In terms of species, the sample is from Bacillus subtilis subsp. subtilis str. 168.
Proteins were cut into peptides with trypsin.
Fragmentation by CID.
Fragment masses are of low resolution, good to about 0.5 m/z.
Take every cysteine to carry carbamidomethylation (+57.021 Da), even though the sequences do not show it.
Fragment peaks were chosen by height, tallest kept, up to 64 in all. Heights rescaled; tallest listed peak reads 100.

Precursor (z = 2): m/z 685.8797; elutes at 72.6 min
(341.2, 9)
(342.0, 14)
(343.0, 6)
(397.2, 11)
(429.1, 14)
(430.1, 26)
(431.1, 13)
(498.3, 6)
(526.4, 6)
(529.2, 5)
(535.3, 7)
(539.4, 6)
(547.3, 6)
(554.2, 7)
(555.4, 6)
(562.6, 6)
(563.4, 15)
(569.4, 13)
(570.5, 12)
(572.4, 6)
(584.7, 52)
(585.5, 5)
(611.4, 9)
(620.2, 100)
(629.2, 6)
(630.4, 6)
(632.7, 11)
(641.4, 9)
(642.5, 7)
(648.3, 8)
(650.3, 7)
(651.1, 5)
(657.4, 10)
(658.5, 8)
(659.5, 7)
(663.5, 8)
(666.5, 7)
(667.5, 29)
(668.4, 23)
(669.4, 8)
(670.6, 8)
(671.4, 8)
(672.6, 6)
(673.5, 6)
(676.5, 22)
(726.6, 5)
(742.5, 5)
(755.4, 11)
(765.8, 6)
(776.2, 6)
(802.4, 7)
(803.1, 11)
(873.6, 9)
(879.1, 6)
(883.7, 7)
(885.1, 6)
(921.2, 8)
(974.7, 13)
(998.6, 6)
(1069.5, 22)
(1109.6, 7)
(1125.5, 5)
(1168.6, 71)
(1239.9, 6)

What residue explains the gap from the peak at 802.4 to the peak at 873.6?
Difference 71.2, in line with alanine (A) (residue mass 71.0).

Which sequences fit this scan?
#1 ALIVTADANEAVAL - very high

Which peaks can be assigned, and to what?
* 1168.6 = b12
* 1069.5 = b11
* 569.4 = b6
* 397.2 = b4
* 755.4 = b8
* 873.6 = y9
* 802.4 = y8
* 666.5 = b7-H2O
* 998.6 = b10
* 498.3 = b5

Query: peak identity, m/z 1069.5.
Peak at m/z 1069.5, assigned b11: the first 11 residues (ALIVTADANEA), charge 1+.

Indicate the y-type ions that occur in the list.
y8 and y9.